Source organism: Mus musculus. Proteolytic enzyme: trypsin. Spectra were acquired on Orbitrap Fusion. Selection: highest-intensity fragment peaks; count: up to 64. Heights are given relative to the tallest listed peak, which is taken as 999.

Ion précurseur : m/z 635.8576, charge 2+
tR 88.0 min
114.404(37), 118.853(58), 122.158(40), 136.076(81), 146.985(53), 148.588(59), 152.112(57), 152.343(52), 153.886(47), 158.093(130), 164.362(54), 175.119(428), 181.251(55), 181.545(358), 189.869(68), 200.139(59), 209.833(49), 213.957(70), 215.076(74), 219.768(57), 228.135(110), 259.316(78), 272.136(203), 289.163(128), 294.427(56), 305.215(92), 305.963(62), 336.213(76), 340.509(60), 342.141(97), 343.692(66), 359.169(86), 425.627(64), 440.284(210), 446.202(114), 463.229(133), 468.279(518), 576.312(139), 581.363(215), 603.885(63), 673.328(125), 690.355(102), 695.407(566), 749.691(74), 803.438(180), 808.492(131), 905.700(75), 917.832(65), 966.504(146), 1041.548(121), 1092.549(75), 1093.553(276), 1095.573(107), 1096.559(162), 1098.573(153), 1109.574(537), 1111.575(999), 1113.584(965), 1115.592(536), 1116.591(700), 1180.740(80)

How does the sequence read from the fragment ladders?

With m/z 635.8576 and charge 2+, the precursor has a neutral mass of 1269.701 Da.

y ions in order from the C-terminus, measured from water plus a proton (19.018):
y1 175.119: +156.101 = R
y2 289.163: +114.044 = N
y4 463.229: +174.066 = a gap, perhaps A + C, or S + S
y5 576.312: +113.083 = L/I
y6 690.355: +114.043 = N
y7 803.438: +113.083 = L/I
Last y ion to MH+: 467.27 = Y with the terminal +304.21

The b series is read from the N-terminus and starts from a proton (1.007):
b1 468.279: +467.272 = Y with the terminal +304.21
b2 581.363: +113.084 = L/I
b3 695.407: +114.044 = N
b4 808.492: +113.085 = L/I

These singly charged ions give only part of the sequence: [TMTpro]-YLNL<gap 174.066>NR. I and L are not distinguished.

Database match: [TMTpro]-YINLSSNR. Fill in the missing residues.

SS weighs 174.064, for the gap of 174.066.
Calculated mass 1269.700 Da; observed 1269.701 Da.

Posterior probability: 99%
Interpreted peaks: y1 (175.119), y2 (289.163), y4 (463.229), y5 (576.312), y6 (690.355), y7 (803.438), b1 (468.279), b2 (581.363), b3 (695.407), b4 (808.492), y1-NH3 (158.093), y2-NH3 (272.136), y3-NH3 (359.169), y4-NH3 (446.202), y6-NH3 (673.328), a1 (440.284), Y immonium (136.076), cleaved tag (305.215)